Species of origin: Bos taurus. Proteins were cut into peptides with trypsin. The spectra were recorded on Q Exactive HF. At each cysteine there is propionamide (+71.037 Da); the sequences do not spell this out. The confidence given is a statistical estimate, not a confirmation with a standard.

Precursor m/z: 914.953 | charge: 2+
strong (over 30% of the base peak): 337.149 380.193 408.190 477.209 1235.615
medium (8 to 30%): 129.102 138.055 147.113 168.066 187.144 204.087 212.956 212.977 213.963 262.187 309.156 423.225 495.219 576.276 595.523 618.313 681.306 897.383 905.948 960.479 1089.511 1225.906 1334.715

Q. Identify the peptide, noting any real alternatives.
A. {"[Gln->pyro-Glu]-QAGPASVPLKSEEEFEK": "99%"}

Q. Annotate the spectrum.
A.
147.11	y1
423.23	y3
681.31	y5
897.38	y7
1235.62	y10
618.31	y10++
337.15	b4
408.19	b5
495.22	b6
129.10	y1-H2O
477.21	b6-H2O
576.28	b7-H2O
309.16	a4
380.19	a5
905.95	p-H2O++

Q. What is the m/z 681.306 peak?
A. That's y5 at m/z 681.306, in other words the last 5 residues (EEFEK), charge 1+.

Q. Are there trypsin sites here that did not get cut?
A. Missed after K10; count 1.

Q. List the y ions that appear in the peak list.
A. y1, y3, y5, y7 and y10.